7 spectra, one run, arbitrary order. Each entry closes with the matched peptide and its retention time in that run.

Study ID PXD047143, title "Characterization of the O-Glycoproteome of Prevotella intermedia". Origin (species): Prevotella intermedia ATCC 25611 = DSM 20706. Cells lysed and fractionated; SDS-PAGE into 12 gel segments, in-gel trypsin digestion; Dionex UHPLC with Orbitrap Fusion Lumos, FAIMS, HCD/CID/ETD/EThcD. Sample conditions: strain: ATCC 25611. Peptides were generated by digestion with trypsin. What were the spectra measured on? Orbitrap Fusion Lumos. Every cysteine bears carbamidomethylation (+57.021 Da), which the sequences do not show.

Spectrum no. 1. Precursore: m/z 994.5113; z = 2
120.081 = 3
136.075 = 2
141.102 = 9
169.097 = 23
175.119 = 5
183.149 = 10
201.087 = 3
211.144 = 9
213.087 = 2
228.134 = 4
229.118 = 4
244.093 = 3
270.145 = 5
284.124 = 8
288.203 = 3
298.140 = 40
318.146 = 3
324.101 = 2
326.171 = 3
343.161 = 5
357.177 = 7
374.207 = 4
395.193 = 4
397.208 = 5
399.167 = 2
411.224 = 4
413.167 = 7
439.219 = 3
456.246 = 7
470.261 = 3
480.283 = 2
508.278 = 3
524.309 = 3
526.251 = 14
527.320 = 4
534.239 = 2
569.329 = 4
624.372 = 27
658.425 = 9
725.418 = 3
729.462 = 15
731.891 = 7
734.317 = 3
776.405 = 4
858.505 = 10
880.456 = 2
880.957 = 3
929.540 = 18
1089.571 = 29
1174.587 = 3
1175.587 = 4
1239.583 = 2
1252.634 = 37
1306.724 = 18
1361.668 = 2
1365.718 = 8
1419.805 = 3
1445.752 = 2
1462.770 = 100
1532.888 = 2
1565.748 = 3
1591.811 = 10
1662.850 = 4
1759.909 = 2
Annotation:
m/z 136.075: imm Y
m/z 141.102: internal PA-CO
m/z 169.097: internal PA
m/z 175.119: y1+
m/z 183.149: internal PI-CO
m/z 201.087: internal AE
m/z 211.144: internal PI
m/z 213.087: internal DP
m/z 229.118: b2+
m/z 284.124: internal DPA
m/z 288.203: y2+
m/z 298.140: internal PAE
m/z 324.101: internal YC
m/z 326.171: b3+
m/z 374.207: internal PIY
m/z 395.193: internal PAEP
m/z 397.208: b4+
m/z 411.224: internal AEPI
m/z 413.167: internal DPAE
m/z 508.278: internal PAEPI
m/z 526.251: b5+
m/z 534.239: internal PIYC
m/z 658.425: y6+
m/z 729.462: y7+
m/z 731.891: y13++
m/z 734.317: internal PIYCAE
m/z 858.505: y8+
m/z 880.456: y16++
m/z 880.957: y16++ isotope
m/z 929.540: y9+
m/z 1089.571: y10+
m/z 1252.634: y11+
m/z 1365.718: y12+
m/z 1445.752: y13-NH3+
m/z 1462.770: y13+
m/z 1591.811: y14+
m/z 1662.850: y15+
m/z 1759.909: y16+
Call: LDPAEPIYCAEAGSLLLR
Certainty: 99%
RT (min): 50.8

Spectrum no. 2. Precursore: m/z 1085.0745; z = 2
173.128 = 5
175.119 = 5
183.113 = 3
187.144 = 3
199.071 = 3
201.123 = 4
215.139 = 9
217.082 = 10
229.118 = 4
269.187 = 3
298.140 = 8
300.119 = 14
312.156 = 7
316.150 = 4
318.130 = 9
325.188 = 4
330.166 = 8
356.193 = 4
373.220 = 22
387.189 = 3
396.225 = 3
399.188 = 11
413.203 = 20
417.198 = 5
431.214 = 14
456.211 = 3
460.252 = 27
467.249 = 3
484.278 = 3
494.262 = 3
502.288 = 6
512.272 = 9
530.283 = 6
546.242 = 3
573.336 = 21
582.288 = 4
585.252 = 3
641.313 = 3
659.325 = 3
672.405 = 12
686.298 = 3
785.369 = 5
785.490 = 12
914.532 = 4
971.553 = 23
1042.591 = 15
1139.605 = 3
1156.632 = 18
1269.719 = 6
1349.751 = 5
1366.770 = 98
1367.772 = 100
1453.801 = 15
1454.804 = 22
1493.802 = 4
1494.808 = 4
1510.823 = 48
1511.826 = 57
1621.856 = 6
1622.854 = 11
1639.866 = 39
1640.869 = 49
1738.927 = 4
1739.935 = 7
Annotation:
m/z 173.128: internal TV-CO
m/z 175.119: y1+
m/z 183.113: internal TV-H2O
m/z 187.144: a2+
m/z 199.071: internal TD-H2O
m/z 201.123: internal TV
m/z 215.139: b2+
m/z 217.082: internal TD
m/z 229.118: internal VE
m/z 298.140: internal DTV-H2O
m/z 300.119: internal TDT-H2O
m/z 312.156: b3-H2O+
m/z 316.150: internal DTV
m/z 318.130: internal TDT
m/z 325.188: internal PLN
m/z 330.166: b3+
m/z 356.193: y3-NH3+
m/z 373.220: y3+
m/z 387.189: internal TVEG
m/z 396.225: internal PLNA
m/z 413.203: b4-H2O+
m/z 417.198: internal TDTV
m/z 431.214: b4+
m/z 460.252: y4+
m/z 502.288: a5+
m/z 512.272: b5-H2O+
m/z 530.283: b5+
m/z 573.336: y5+
m/z 582.288: internal PLNAGE
m/z 641.313: b6-H2O+
m/z 659.325: b6+
m/z 672.405: y6+
m/z 785.369: b8-H2O+
m/z 785.490: y7+
m/z 914.532: y8+
m/z 971.553: y9+
m/z 1042.591: y10+
m/z 1139.605: y11-NH3+
m/z 1156.632: y11+
m/z 1269.719: y12+
m/z 1349.751: y13-NH3+
m/z 1366.770: y13+
m/z 1367.772: y13+ isotope
m/z 1453.801: y14+
m/z 1454.804: y14+ isotope
m/z 1493.802: y15-NH3+
m/z 1494.808: y15-NH3+ isotope
m/z 1510.823: y15+
m/z 1511.826: y15+ isotope
m/z 1621.856: y16-H2O+
m/z 1622.854: y16-NH3+
m/z 1639.866: y16+
m/z 1640.869: y16+ isotope
m/z 1738.927: y17+
Call: LTDTVEGSPLNAGELVLSPTR
Certainty: 99%
RT (min): 47.1

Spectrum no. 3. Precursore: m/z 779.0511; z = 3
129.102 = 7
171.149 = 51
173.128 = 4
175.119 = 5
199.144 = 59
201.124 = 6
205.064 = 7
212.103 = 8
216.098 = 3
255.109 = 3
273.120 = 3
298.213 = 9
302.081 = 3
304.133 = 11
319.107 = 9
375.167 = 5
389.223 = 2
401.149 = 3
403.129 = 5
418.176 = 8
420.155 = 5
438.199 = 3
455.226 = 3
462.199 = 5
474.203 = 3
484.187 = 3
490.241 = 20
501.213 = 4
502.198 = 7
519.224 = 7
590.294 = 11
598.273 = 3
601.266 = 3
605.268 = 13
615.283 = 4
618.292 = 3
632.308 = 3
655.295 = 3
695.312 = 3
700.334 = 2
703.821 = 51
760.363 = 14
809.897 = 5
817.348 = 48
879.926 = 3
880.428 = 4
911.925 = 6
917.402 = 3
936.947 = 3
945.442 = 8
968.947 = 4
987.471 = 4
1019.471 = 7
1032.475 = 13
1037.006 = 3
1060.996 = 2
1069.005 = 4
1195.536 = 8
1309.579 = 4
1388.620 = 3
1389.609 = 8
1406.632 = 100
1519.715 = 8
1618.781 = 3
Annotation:
m/z 171.149: a2+
m/z 173.128: internal VT-CO
m/z 175.119: y1+
m/z 199.144: b2+
m/z 201.124: internal VT
m/z 205.064: internal GM[+15.9949]
m/z 212.103: internal PN
m/z 216.098: internal TN
m/z 255.109: internal TNG-H2O
m/z 273.120: internal TNG
m/z 298.213: b3+
m/z 304.133: internal GM[+15.9949]V
m/z 319.107: internal NGM[+15.9949]
m/z 375.167: internal PNY
m/z 418.176: internal NGM[+15.9949]V
m/z 420.155: internal TNGM[+15.9949]
m/z 462.199: internal PNYS
m/z 490.241: y3+
m/z 590.294: internal PNYSK
m/z 598.273: y9++
m/z 605.268: y4+
m/z 655.295: y10++
m/z 695.312: y11-NH3++
m/z 700.334: b7-NH3+
m/z 703.821: y11++
m/z 760.363: y12++
m/z 809.897: y13++
m/z 817.348: y6+
m/z 879.926: y15-CH4SO++
m/z 880.428: y15-CH4SO++ isotope
m/z 911.925: y15++
m/z 936.947: y16-CH4SO++
m/z 945.442: y7+
m/z 968.947: y16++
m/z 987.471: y17-CH4SO++
m/z 1019.471: y17++
m/z 1032.475: y8+
m/z 1037.006: y18-CH4SO++
m/z 1069.005: y18++
m/z 1195.536: y9+
m/z 1309.579: y10+
m/z 1388.620: y11-H2O+
m/z 1389.609: y11-NH3+
m/z 1406.632: y11+
m/z 1519.715: y12+
m/z 1618.781: y13+
Call: VVVTNGM[+15.9949]VIPNYSKPDDWER
Certainty: 99%
RT (min): 36.3

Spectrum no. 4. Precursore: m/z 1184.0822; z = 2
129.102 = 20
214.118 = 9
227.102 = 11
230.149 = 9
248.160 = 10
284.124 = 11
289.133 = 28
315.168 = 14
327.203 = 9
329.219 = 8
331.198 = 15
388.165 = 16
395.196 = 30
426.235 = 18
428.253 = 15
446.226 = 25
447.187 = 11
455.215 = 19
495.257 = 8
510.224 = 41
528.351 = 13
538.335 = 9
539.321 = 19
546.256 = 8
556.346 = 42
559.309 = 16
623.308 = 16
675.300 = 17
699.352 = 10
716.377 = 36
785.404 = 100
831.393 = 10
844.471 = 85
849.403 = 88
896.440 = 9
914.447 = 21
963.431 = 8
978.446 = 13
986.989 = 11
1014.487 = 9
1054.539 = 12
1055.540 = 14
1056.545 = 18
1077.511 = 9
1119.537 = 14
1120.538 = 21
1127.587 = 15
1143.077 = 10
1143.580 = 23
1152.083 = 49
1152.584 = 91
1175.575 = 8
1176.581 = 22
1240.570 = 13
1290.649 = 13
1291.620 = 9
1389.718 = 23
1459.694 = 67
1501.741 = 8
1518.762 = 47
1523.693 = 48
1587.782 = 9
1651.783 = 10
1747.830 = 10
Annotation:
m/z 129.102: y1-H2O+
m/z 214.118: internal VN
m/z 227.102: internal EP
m/z 230.149: b2+
m/z 248.160: y2+
m/z 284.124: internal PAD
m/z 289.133: internal CK
m/z 315.168: internal TVN
m/z 327.203: internal VNL
m/z 329.219: b3+
m/z 331.198: y3-CH4SO+
m/z 388.165: internal NLC
m/z 395.196: y3+
m/z 426.235: b4-NH3+
m/z 428.253: internal TVNL
m/z 446.226: y4-CH4SO+
m/z 447.187: internal PADY
m/z 455.215: internal VEPE
m/z 510.224: y4+
m/z 528.351: a5+
m/z 538.335: b5-H2O+
m/z 539.321: b5-NH3+
m/z 546.256: internal PADYV
m/z 556.346: b5+
m/z 559.309: y5-CH4SO+
m/z 623.308: y5+
m/z 675.300: internal PADYVE
m/z 699.352: b6-NH3+
m/z 716.377: b6+
m/z 785.404: y7-CH4SO+
m/z 831.393: y7-H2O+
m/z 844.471: b7+
m/z 849.403: y7+
m/z 914.447: y8-CH4SO+
m/z 978.446: y8+
m/z 986.989: b17++
m/z 1077.511: y9+
m/z 1127.587: b10+
m/z 1152.083: parent-CH4SO++
m/z 1152.584: parent-CH4SO++ isotope
m/z 1175.575: parent-NH3++
m/z 1176.581: y10-CH4SO+
m/z 1240.570: y10+
m/z 1290.649: b11+
m/z 1389.718: b12+
m/z 1459.694: y13-CH4SO+
m/z 1501.741: b13-NH3+
m/z 1518.762: b13+
m/z 1523.693: y13+
m/z 1587.782: y14-CH4SO+
m/z 1651.783: y14+
m/z 1747.830: y15-CH4SO+
Call: KTVNLCKPADYVEPEIDM[+15.9949]TK
Certainty: 99%
RT (min): 31.0

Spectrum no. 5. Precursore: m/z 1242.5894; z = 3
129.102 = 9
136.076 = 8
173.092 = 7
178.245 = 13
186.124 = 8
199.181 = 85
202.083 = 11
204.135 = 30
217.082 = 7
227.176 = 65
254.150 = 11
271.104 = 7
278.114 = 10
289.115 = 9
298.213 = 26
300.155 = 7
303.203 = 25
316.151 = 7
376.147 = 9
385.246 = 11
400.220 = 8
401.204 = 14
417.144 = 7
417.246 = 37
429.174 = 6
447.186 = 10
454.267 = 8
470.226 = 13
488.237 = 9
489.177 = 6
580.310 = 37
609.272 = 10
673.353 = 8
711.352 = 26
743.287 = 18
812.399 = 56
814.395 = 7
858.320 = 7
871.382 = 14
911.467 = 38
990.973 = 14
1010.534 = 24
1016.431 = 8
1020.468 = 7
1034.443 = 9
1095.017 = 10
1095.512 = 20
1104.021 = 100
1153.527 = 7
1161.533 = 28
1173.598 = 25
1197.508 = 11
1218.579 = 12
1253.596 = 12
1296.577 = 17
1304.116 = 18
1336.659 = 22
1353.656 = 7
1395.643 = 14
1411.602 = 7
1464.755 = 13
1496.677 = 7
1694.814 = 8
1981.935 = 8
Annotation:
m/z 129.102: y1-H2O+
m/z 136.076: imm Y
m/z 173.092: internal TA
m/z 186.124: y2-H2O+
m/z 199.181: a2+
m/z 202.083: internal SN
m/z 204.135: y2+
m/z 217.082: internal SE
m/z 227.176: b2+
m/z 271.104: internal SSN-H2O
m/z 278.114: internal YN
m/z 289.115: internal SSN
m/z 298.213: b3+
m/z 300.155: internal AID
m/z 303.203: y3+
m/z 316.151: internal SEV
m/z 376.147: internal SSNS
m/z 385.246: b4+
m/z 400.220: y4-NH3+
m/z 401.204: internal EVTA
m/z 417.246: y4+
m/z 454.267: b5-H2O+
m/z 580.310: y5+
m/z 673.353: b7+
m/z 711.352: y6+
m/z 812.399: y7+
m/z 911.467: y8+
m/z 990.973: y17++
m/z 1010.534: y9+
m/z 1020.468: b10+
m/z 1095.017: y19-H2O++
m/z 1095.512: y19-NH3++
m/z 1104.021: y19++
m/z 1161.533: y20++
m/z 1173.598: y10+
m/z 1253.596: y22++
m/z 1304.116: y23++
m/z 1336.659: y11+
m/z 1353.656: y24++
m/z 1464.755: y12+
Call: LIASSNSMSEVTAIDPEGTENDKYYVVTMYNVGK
Certainty: 99%
RT (min): 46.7

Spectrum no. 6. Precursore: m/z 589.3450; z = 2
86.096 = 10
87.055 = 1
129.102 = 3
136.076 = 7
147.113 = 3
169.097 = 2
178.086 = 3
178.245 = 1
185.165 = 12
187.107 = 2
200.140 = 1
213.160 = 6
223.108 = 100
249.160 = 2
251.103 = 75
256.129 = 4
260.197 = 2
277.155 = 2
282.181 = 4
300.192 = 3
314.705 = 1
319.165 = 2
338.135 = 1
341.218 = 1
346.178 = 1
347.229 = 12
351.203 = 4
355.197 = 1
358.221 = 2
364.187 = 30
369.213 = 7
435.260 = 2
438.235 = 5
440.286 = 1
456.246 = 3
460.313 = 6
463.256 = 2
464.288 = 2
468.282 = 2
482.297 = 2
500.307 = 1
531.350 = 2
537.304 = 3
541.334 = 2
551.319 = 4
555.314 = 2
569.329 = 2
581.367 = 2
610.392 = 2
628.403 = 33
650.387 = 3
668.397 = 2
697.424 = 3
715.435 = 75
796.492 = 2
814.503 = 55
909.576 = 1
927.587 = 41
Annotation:
m/z 86.096: imm L/I
m/z 129.102: y1-H2O+
m/z 136.076: imm Y
m/z 147.113: y1+
m/z 169.097: internal PA
m/z 185.165: internal LV-CO
m/z 187.107: internal VS
m/z 213.160: internal LV
m/z 223.108: a2+
m/z 249.160: internal YL-CO
m/z 251.103: b2+
m/z 256.129: internal SPA
m/z 260.197: y2+
m/z 277.155: internal YL
m/z 282.181: internal PAL
m/z 300.192: internal LVS
m/z 314.705: y6++
m/z 346.178: b3-H2O+
m/z 347.229: y3+
m/z 355.197: internal VSPA
m/z 358.221: y7++
m/z 364.187: b3+
m/z 369.213: internal SPAL
m/z 435.260: a4+
m/z 460.313: y4+
m/z 463.256: b4+
m/z 482.297: internal PALSL
m/z 531.350: y5+
m/z 610.392: y6-H2O+
m/z 628.403: y6+
m/z 697.424: y7-H2O+
m/z 715.435: y7+
m/z 796.492: y8-H2O+
m/z 814.503: y8+
m/z 909.576: y9-H2O+
m/z 927.587: y9+
Call: SYLVSPALSLK
Certainty: 99%
RT (min): 40.5

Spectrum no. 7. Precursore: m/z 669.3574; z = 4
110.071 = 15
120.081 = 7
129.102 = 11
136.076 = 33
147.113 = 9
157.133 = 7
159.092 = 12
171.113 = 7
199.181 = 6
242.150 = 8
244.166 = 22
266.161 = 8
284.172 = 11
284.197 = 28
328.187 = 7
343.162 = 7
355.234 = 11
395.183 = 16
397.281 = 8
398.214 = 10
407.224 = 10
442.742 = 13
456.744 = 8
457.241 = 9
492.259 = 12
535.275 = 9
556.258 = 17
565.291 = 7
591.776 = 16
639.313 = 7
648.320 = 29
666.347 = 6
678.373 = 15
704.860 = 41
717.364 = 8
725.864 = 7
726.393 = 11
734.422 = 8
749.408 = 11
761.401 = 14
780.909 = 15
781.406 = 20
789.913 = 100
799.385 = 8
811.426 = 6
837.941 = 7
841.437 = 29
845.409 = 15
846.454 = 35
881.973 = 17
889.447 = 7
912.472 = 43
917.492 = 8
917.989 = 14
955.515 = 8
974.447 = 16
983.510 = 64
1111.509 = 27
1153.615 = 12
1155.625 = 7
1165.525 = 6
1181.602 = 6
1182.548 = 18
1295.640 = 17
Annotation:
m/z 110.071: imm H
m/z 120.081: imm F
m/z 129.102: y1-H2O+
m/z 136.076: imm Y
m/z 147.113: y1+
m/z 159.092: imm W
m/z 171.113: internal IG
m/z 242.150: internal ALG
m/z 266.161: y2-H2O+
m/z 284.172: y2+
m/z 284.197: internal IGL
m/z 355.234: internal ALGL
m/z 395.183: b3+
m/z 397.281: internal LGLI
m/z 398.214: y3+
m/z 456.744: b8++
m/z 457.241: b8++ isotope
m/z 492.259: b9++
m/z 535.275: y4+
m/z 556.258: y8++
m/z 565.291: b5+
m/z 591.776: y9++
m/z 639.313: y10-H2O++
m/z 648.320: y10++
m/z 666.347: y17+++
m/z 678.373: b6+
m/z 704.860: y11++
m/z 761.401: y12++
m/z 780.909: y13-H2O++
m/z 781.406: y13-NH3++
m/z 789.913: y13++
m/z 837.941: y14-NH3++
m/z 841.437: b7+
m/z 845.409: y6+
m/z 846.454: y14++
m/z 881.973: y15++
m/z 912.472: b8+
m/z 917.492: y16++
m/z 917.989: y16++ isotope
m/z 955.515: a9+
m/z 974.447: y7+
m/z 983.510: b9+
m/z 1111.509: y8+
m/z 1153.615: b11+
m/z 1165.525: y9-NH3+
m/z 1182.548: y9+
m/z 1295.640: y10+
Call: WAHIGLYAALGLIIAHEYFHNHK
Certainty: 99%
RT (min): 51.6